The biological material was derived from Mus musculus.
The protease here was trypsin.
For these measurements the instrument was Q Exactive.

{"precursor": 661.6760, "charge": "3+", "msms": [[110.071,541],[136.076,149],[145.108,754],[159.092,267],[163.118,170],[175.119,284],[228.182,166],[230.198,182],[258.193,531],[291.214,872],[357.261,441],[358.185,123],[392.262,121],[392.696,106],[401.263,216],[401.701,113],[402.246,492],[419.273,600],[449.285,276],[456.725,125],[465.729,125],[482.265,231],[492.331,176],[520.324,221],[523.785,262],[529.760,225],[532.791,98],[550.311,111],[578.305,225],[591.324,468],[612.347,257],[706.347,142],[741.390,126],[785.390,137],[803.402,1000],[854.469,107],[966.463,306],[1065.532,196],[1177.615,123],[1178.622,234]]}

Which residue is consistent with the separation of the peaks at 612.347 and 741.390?
The difference is 129.043, which corresponds to glutamate (E), residue mass 129.043.

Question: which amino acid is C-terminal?
Lysine [K].

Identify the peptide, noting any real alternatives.
(itraq4)-QGTFHSQQALEYGTK(itraq4) 99%

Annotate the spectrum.
291.21: y1
145.11: tag ion
110.07: imm(H)
449.29: y3
612.35: y4
529.76: b8++
578.31: b4
136.08: imm(Y)
741.39: y5
465.73: b7++
456.73: b7-H2O++
358.19: b5++
392.26: y2
401.70: b6++
550.31: a4
854.47: y6
392.70: b6-H2O++

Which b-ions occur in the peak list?
b4, b5, b6, b7 and b8.

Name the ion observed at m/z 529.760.
That's b8++ at m/z 529.760, in other words the first 8 residues (QGTFHSQQ), charge 2+.

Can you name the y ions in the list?
y1, y2, y3, y4, y5 and y6.